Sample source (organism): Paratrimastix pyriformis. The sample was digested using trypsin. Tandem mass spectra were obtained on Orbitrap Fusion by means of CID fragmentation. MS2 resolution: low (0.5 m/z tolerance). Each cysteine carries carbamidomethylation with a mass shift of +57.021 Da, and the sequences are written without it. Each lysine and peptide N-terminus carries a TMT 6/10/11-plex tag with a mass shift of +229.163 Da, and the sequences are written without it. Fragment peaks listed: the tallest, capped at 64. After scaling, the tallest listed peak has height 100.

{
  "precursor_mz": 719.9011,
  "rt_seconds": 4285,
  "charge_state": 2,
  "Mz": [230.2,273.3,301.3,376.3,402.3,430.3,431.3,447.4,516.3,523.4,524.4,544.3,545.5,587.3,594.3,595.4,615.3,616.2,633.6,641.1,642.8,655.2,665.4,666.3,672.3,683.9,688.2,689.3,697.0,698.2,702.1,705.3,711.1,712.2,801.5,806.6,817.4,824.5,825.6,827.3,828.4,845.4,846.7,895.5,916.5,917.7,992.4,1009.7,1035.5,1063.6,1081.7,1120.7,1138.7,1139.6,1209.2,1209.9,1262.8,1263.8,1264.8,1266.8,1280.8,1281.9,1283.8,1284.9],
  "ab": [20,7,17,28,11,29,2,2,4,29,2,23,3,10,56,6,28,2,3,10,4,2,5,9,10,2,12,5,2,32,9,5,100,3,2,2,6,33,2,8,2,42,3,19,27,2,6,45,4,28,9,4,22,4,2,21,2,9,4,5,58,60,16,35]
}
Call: AENATEAFK
Confidence: 99%
Elemental formula: C58[13C]8H105N13[15N]2O20 | Calculated mass: 1437.7869 Da | Explained intensity: 61% | Protein's organism: Paratrimastix pyriformis | Observed mass: 1437.788 Da | Residues whose order the peaks leave open: T5-E6
Fragment annotation:
* 376.3 = y1+
* 523.4 = y2+
* 594.3 = y3+
* 824.5 = y5+
* 895.5 = y6+
* 1009.7 = y7+
* 1138.7 = y8+
* 301.3 = b1+
* 430.3 = b2+
* 544.3 = b3+
* 615.3 = b4+
* 845.4 = b6+
* 916.5 = b7+
* 1063.6 = b8+
* 806.6 = y5-H2O+
* 1120.7 = y8-H2O+
* 827.3 = b6-H2O+
* 273.3 = a1+
* 402.3 = a2+
* 516.3 = a3+
* 817.4 = a6+
* 1035.5 = a8+
* 711.1 = precursor-H2O++
* 431.3 = b2+ iso1
* 524.4 = y2+ iso1
* 595.4 = y3+ iso1
* 616.2 = b4+ iso1
* 825.6 = y5+ iso1
* 917.7 = b7+ iso1
* 1139.6 = y8+ iso1